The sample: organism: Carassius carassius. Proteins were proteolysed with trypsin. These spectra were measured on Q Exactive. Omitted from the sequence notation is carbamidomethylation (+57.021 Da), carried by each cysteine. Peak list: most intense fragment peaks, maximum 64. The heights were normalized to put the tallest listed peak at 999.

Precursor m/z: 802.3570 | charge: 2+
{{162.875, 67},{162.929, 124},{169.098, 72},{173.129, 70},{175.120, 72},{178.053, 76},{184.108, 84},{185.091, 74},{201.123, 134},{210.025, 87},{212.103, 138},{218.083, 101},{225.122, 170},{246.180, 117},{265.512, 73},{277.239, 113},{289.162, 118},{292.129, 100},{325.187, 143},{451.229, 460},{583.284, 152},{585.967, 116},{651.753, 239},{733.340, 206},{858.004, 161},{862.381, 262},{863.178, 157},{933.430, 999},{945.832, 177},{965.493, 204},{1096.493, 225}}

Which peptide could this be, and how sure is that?
QTMFYAEVSEENR
Estimated confidence: almost certain, 99%
Competing matches: none in contention

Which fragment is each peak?
175.120 y1; 212.103 b2-H2O; 289.162 y2; 733.340 y6; 862.381 y7; 933.430 y8; 1096.493 y9

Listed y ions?
y1, y2, y6, y7, y8 and y9.

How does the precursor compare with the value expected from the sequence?
+0.6 ppm, based on a calculated m/z of 802.3565.